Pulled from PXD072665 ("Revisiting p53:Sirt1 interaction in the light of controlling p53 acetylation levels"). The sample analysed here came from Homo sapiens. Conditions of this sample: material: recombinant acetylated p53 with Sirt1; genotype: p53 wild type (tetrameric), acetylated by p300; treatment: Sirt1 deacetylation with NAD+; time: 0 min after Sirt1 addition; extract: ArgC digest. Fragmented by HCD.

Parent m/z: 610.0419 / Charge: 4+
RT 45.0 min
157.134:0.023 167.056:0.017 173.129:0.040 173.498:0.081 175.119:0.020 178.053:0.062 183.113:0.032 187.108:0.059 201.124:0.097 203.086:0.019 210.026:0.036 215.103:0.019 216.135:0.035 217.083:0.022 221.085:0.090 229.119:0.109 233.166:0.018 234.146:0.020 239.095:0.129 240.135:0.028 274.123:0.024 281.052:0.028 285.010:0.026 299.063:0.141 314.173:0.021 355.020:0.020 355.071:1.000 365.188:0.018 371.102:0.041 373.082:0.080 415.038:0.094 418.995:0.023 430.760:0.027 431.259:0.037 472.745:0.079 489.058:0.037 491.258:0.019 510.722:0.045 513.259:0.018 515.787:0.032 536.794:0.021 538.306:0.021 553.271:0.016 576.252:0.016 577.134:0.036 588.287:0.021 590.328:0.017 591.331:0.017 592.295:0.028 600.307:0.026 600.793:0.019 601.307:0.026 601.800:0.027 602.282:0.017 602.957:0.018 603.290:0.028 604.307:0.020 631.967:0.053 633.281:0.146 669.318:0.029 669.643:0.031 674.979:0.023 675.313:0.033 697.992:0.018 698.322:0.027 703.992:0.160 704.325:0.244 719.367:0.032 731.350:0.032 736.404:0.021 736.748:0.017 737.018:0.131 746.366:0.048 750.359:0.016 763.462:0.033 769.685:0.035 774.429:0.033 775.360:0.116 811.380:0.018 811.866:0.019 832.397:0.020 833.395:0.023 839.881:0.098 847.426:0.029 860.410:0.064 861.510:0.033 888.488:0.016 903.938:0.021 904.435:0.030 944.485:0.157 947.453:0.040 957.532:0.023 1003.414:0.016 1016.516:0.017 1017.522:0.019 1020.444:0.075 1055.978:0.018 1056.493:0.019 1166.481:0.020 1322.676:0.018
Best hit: LDVSESKGC[+57.0215]MEEKPQEVQTSR
Match confidence: firm, 99%
Also possible: -
Mods: carbamidomethylation on C9
Calculated mass: 2436.1261 Da
Mass error: +5.1 ppm
Backbone bonds with an ion: 17 of 20
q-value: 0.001
Protein: NAD-dependent protein deacetylase sirtuin-1 (SIRT1, Q96EB6)
Protein positions: 566-586
Species: Homo sapiens
Order not shown by the fragments: M10-E11, Q18-S20
Interpreted peaks:
ion	m/z
y1	175.12
y4	491.26
y5	590.33
y6	719.37
y7	847.43
y8	944.49
y8²⁺	472.75
y9²⁺	536.79
y10²⁺	601.31
y12²⁺	731.35
y13²⁺	811.38
y14²⁺	839.88
y15²⁺	903.94
y15³⁺	602.96
y16²⁺	947.45
y16³⁺	631.97
y17³⁺	674.98
y18³⁺	703.99
y19³⁺	737.02
y20³⁺	775.36
b2	229.12
a2	201.12
y15³⁺ iso1	603.29
y17³⁺ iso1	675.31
y18³⁺ iso1	704.33
y15²⁺ iso1	904.44